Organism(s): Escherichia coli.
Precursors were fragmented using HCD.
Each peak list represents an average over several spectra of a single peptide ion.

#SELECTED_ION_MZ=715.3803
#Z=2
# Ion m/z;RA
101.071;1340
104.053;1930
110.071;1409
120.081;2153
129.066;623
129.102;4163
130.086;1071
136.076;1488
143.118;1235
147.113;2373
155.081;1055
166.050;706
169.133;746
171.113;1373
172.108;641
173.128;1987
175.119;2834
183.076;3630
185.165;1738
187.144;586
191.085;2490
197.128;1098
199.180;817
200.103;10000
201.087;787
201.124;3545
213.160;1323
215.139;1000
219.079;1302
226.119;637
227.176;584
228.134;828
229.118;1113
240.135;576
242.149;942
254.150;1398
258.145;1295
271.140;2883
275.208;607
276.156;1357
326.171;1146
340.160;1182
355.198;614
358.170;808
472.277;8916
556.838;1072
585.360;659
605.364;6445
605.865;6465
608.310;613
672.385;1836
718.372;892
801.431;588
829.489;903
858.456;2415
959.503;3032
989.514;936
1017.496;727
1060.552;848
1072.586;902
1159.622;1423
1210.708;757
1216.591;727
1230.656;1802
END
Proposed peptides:
#1 AQASLTGESLPVEK	0.99
PTMs: none; Molecular formula: C61H104N16O23; Theoretical neutral mass: 1428.7460 Da; Source protein: Magnesium-transporting ATPase, P-type 1 (mgtA, P0ABB8); Position in protein: 208-221; Protein's organism: Escherichia coli; Residues the ladder does not order: A1-Q2, P11-V12
Identified fragments:
  200.103 b2
  472.277 y4
  129.102 y1-H2O
  183.076 b2-NH3
  201.124 SL internal
  959.503 y9
  271.140 b3
  858.456 y8
  147.113 y1
  173.128 SL-CO internal
  672.385 y6
  1230.656 y12
  1159.622 y11
  276.156 y2
  101.071 imm. Q
  258.145 y2-H2O
  340.160 b4-H2O
  326.171 PVE internal
  229.118 VE internal
  197.128 PV internal
  130.086 y1-NH3
  215.139 LT internal
  1072.586 y10
  358.170 b4
  169.133 PV-CO internal
  585.360 y5
  172.108 a2
  801.431 y7
  187.144 LT-CO internal